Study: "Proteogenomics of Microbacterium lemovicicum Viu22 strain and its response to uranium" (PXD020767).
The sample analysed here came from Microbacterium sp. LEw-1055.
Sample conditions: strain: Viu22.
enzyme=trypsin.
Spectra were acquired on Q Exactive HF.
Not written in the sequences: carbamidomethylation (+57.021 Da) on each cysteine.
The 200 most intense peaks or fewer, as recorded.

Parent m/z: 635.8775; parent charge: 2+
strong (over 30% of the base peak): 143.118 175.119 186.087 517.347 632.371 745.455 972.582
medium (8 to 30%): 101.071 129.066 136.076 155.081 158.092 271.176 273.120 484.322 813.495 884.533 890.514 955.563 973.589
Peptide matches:
  GAGLNLIDTIKR - 0.99
Monoisotopic mass: 1269.7405 Da
Ion assignments: y(1) = 175.119, b(3) = 186.087, y(6) = 745.455, y(8) = 972.582, y(4) = 517.347, y(5) = 632.371, y(8)-17 = 955.563, b(2) = 129.066, y(8) isotope = 973.589, a(2) = 101.071, a(3) = 158.092